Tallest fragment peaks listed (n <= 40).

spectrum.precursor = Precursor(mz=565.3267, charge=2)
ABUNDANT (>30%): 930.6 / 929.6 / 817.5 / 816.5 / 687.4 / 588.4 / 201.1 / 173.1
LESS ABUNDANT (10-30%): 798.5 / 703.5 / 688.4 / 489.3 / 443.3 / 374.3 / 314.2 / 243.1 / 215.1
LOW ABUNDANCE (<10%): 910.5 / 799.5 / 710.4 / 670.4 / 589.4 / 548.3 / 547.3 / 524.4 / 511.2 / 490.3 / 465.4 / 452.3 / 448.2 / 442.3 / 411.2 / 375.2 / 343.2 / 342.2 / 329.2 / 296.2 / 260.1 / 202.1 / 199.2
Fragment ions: 173.1 [a2]; 201.1 [b2]; 243.1 [y2-NH3]; 260.1 [y2]; 296.2 [b3-H2O]; 314.2 [b3]; 374.3 [y3]; 375.2 [y3 13C]; 443.3 [b4]; 465.4 [y8(2+)]; 489.3 [y4]; 490.3 [y4 13C]; 524.4 [b5-H2O]; 588.4 [y5]; 589.4 [y5 13C]; 670.4 [y6-NH3]; 687.4 [y6]; 688.4 [y6 13C]; 798.5 [y7-H2O]; 799.5 [y7-H2O 13C]; 816.5 [y7]; 817.5 [y7 13C]; 929.6 [y8]; 930.6 [y8 13C]
Putative peptide: SLIEVVDNLK - confident
Mods: none | Calculated monoisotopic mass: 1128.6390 Da | Explained intensity: 86% | Cleavages seen: 7 of 9 | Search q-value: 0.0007 | Measured neutral mass: 1128.639 Da

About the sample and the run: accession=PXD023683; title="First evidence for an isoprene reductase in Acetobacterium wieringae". Experimental condition: organism: enrichment culture (Acetobacterium wieringae and Comamonas sp.); material: cells; medium: H2/bicarbonate minimal medium; treatment: no isoprene; time: 10 days. The peptides result from digestion with trypsin. Tandem mass spectra were obtained on Orbitrap Fusion Lumos by means of HCD fragmentation. Fragment masses are of low resolution, good to about 0.5 m/z.